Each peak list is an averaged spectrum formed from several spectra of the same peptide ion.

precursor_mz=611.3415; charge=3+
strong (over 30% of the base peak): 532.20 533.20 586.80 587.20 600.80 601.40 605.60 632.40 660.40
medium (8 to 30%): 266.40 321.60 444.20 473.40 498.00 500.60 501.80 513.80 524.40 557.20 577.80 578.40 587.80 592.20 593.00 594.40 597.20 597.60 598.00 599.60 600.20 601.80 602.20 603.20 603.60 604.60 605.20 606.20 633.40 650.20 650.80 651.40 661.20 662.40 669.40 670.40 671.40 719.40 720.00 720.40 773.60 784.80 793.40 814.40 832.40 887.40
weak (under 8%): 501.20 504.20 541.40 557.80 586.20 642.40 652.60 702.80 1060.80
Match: VFSQAVSLLNIQPM[+15.9949]LR 99%
Formula: C82H138N22O23S | Calculated monoisotopic mass: 1831.0026 Da | Stretches of unproven order: V1-F2, S3-V6, N10-I11, P13-R16
Ions assigned:
m/z 532.20: y4
m/z 660.40: y5
m/z 887.40: y7
m/z 501.20: y8++
m/z 557.20: y9++
m/z 600.80: y10++
m/z 793.40: y14++
m/z 632.40: b6
m/z 719.40: b7
m/z 832.40: b8
m/z 473.40: b9++
m/z 587.20: b11++
m/z 444.20: b4-H2O or y7++
m/z 650.80: b12++ or y11++
m/z 605.60: parent-H2O+++
m/z 633.40: b6 M+1

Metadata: The sample comes from Danio rerio. The experiment used CID for fragmentation. Expect fragment mass errors of up to 0.5 m/z.